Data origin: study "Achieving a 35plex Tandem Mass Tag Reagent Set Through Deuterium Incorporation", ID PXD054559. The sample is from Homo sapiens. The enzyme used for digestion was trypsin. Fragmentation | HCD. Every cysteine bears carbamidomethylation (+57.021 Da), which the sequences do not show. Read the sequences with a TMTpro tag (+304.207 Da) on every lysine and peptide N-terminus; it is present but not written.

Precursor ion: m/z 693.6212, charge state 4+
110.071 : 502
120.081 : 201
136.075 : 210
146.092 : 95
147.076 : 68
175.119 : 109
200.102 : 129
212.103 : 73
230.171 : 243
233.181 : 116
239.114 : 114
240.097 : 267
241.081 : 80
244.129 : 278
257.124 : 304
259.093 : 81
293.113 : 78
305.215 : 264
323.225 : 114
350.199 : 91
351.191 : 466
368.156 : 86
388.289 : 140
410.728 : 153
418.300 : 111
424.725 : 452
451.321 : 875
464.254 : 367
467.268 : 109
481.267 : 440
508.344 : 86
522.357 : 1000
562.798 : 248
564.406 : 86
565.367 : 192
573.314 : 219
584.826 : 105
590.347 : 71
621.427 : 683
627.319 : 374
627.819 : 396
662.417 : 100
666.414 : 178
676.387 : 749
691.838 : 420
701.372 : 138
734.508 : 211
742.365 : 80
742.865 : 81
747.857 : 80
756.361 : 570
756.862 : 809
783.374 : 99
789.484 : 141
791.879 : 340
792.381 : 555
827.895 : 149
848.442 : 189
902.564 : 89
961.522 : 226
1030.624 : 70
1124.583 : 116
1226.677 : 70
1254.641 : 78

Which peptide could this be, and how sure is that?
  MHQFLYEEEAAQQQLVAK, 99%

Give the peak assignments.
y1+ = 451.321; y2+ = 522.357; y3+ = 621.427; y4+ = 734.508; b2+ = 573.314; b3+ = 701.372; b3++ = 351.191; b4+ = 848.442; b4++ = 424.725; b5+ = 961.522; b5++ = 481.267; b6+ = 1124.583; b6++ = 562.798; b7++ = 627.319; b8++ = 691.838; b9++ = 756.361; b10++ = 791.879; b10-NH3++ = 783.374; internal AQ = 200.102; internal EE-H2O = 241.081; internal QQ = 257.124; internal EE = 259.093; internal YE = 293.113; H immonium = 110.071; F immonium = 120.081; Y immonium = 136.075; intact tag = 305.215; b7++ M+1 = 627.819; b9++ M+1 = 756.862; b10++ M+1 = 792.381

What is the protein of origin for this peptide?
3'-5' exoribonuclease HELZ2 (HELZ2, Q9BYK8), residues 593 to 610.

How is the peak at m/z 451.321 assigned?
Peak at m/z 451.321, assigned y1+: the last residue (K), charge 1+.

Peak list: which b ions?
b2, b3, b4, b5, b6, b7, b8, b9 and b10.